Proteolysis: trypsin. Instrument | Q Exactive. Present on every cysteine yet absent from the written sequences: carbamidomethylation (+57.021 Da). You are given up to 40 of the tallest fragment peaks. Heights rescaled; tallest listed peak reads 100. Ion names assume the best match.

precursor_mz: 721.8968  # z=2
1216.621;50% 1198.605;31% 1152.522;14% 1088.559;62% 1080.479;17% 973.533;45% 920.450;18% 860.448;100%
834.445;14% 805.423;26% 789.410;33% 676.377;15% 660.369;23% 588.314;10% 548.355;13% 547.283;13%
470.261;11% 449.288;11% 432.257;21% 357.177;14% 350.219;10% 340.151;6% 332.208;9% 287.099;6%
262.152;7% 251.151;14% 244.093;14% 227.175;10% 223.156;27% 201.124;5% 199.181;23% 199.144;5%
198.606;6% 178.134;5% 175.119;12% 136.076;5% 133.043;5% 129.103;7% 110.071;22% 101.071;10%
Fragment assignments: y1 = 175.119; y3 = 432.257; y4 = 547.283; y5 = 660.369; y6 = 789.410; y7 = 860.448; y8 = 973.533; y9 = 1088.559; y10 = 1216.621; b2 = 227.175; b4 = 470.261; y10-18 = 1198.605; a2 = 199.181; int(QD) = 244.093; int(LQD) = 357.177; Q immonium = 101.071
Best match: LLQDIAEIDKER
Match confidence: 99%
Lower-ranked matches: n/a
Mods: none
Molecular formula: C62H107N17O22
Precursor error: +1.0 ppm
Cleavages seen: 9 of 11
Protein: Ribosomal RNA small subunit methyltransferase I (rsmI, A0AAF1DBF5)
Protein positions: 168-179